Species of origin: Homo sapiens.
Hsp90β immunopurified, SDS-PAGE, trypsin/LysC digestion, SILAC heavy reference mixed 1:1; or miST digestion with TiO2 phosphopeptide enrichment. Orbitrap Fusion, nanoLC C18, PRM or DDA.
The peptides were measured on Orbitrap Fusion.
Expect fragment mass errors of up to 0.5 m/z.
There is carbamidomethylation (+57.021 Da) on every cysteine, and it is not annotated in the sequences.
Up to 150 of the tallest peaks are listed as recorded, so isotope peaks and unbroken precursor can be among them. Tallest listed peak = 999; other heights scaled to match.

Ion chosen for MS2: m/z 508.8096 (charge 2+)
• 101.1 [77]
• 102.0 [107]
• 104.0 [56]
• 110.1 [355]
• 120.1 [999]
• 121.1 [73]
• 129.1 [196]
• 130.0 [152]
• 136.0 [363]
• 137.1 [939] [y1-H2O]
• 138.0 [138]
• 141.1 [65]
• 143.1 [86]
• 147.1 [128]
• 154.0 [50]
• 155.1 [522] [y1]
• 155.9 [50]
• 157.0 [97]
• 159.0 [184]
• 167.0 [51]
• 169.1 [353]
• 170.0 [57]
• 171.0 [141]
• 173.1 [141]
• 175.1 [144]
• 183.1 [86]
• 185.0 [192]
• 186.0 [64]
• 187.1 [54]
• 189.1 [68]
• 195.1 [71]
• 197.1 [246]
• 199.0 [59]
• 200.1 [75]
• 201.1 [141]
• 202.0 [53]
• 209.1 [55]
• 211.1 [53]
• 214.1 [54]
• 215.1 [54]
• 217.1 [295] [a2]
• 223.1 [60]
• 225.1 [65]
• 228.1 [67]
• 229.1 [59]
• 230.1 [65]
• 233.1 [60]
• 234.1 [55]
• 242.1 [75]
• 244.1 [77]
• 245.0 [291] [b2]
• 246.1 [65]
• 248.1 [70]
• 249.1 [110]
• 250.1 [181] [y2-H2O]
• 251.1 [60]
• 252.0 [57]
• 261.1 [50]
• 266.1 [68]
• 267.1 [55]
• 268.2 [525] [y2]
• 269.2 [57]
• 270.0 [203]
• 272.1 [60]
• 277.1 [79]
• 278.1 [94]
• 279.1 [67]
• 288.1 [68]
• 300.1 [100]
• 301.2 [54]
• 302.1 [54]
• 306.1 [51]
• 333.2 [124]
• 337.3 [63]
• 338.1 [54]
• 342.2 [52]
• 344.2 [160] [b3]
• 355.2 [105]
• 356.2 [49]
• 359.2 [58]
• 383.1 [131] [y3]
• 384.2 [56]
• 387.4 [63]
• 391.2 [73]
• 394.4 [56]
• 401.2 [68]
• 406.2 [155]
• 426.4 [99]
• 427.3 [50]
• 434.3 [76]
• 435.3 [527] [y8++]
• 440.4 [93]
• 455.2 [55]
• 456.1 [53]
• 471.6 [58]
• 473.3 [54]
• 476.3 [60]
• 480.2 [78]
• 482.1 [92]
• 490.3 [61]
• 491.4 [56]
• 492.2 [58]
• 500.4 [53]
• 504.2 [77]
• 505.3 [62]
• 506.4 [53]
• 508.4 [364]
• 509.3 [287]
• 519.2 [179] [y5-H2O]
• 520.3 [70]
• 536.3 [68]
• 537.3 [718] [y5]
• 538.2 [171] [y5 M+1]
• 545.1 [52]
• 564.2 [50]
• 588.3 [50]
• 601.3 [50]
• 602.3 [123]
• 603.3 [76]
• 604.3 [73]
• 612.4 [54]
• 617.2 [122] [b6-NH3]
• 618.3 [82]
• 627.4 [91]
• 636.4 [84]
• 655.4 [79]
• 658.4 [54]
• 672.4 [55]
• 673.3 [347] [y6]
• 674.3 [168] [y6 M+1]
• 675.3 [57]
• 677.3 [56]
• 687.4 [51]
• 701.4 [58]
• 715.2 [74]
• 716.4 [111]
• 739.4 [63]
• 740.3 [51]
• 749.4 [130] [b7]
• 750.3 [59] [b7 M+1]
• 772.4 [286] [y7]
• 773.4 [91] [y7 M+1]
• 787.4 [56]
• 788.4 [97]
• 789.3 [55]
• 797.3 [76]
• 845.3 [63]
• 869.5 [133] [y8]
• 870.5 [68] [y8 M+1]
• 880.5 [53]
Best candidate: FPVK[Label:13C(6)15N(2)]PGDLK[Label:13C(6)15N(2)]
Match confidence: very strong
Mods: a heavy SILAC label on K4 and a heavy SILAC label on K9
Error: +0.9 ppm
Order taken from the database: P5-G6